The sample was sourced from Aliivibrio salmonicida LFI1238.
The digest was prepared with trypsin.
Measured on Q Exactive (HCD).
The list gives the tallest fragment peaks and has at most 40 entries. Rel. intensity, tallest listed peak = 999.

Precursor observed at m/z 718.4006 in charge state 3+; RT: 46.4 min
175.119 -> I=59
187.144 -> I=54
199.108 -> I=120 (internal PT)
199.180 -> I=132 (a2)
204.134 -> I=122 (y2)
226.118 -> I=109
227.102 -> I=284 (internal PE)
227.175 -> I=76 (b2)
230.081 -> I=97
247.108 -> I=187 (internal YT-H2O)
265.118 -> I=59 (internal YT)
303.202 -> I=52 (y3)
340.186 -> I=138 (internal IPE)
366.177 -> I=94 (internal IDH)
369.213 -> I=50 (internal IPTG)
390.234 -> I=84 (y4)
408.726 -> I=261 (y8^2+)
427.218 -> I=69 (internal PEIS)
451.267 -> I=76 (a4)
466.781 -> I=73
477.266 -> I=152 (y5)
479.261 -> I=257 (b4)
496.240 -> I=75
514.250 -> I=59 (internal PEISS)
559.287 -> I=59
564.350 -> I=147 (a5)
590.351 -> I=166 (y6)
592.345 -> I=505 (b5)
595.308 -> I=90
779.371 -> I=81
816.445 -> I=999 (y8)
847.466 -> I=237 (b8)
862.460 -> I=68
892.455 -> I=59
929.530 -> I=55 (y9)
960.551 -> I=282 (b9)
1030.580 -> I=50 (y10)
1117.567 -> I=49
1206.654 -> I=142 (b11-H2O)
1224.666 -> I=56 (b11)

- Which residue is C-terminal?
  Lysine (K)

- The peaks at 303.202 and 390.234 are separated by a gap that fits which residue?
  The spacing comes out at 87.032. That corresponds to serine (S), residue mass 87.032.

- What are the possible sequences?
  LIDHIPTGIYTIPEISSVGK, very high